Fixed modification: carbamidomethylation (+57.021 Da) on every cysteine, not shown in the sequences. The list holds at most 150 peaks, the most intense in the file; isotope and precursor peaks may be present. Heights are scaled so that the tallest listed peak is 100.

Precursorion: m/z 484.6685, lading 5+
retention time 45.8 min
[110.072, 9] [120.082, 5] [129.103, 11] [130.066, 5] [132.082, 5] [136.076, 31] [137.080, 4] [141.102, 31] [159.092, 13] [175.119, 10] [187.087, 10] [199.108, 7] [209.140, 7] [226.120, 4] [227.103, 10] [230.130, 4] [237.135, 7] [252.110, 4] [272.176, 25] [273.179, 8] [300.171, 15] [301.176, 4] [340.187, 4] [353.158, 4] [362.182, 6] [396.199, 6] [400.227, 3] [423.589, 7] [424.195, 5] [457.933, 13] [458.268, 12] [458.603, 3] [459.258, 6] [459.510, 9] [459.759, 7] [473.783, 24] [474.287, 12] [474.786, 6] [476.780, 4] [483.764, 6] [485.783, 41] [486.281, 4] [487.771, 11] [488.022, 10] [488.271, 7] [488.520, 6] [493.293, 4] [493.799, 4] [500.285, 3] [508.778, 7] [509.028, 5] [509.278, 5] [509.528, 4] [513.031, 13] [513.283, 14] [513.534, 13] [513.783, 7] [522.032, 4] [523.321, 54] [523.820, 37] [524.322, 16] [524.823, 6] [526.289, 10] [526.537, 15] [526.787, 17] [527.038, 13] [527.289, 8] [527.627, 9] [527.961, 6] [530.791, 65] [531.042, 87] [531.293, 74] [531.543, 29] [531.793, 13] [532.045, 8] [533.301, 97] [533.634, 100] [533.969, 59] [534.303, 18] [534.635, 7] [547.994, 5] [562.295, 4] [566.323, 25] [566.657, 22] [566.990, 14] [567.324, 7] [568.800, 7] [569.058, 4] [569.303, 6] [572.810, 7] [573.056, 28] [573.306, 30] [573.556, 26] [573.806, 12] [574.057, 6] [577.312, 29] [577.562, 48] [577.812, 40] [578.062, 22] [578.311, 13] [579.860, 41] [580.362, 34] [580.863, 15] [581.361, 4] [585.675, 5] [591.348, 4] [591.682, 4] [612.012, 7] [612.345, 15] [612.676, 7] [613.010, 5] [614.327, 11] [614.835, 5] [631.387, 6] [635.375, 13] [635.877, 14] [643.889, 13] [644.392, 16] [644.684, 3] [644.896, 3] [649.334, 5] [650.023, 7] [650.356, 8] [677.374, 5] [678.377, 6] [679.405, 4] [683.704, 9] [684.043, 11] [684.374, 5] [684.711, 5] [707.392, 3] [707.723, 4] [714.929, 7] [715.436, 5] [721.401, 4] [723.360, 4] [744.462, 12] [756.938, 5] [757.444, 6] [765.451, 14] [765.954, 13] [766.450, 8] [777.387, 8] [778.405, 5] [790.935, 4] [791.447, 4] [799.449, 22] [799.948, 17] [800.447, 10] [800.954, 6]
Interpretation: LWATNHVPEMVRPTLERTLR
Estimated confidence: highly likely, 90%
Modifications: none
Molecular formula: C107H175N33O29S
Monoisotopic mass: 2418.2954 Da
Precursor error: +4.4 ppm
Intensity explained: 30%
Neutral mass: 2418.306 Da
Order not shown by the fragments: L1-W2, P8-E9, M10-R12, P13-L19
Marked peaks:
H immonium 110.072
W immonium 159.092
y(1) 175.119
a(2) 272.176
a(2)+i 273.179
b(2) 300.171
b(2)+i 301.176
int TNH 353.158
b(6)^2 362.182
int ATNH 424.195
y(11)^3 457.933
y(11)^3+i 458.268
y(11)^3+2i 458.603
y(8)^2 493.293
y(8)^2+i 493.799
int TLER 500.285
y(13)^3 533.301
y(13)^3+i 533.634
y(13)^3+2i 533.969
y(13)^3+3i 534.303
y(14)^3 566.323
y(14)^3+i 566.657
y(14)^3+2i 566.990
y(14)^3+3i 567.324
y(15)^3 612.012
y(15)^3+i 612.345
y(15)^3+2i 612.676
y(15)^3+3i 613.010
y(16)^3 650.023
y(16)^3+i 650.356
y(17)^3 683.704
y(17)^3+i 684.043
y(17)^3+2i 684.374
y(17)^3+3i 684.711
y(18)^3 707.392
y(18)^3+i 707.723
b(6) 723.360
y(13)-NH3^2 790.935
y(13)^2 799.449
y(13)^2+i 799.948
y(13)^2+2i 800.447
y(13)^2+3i 800.954

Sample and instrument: organism=Homo sapiens. Digest: trypsin. The peptide ions were fragmented by HCD.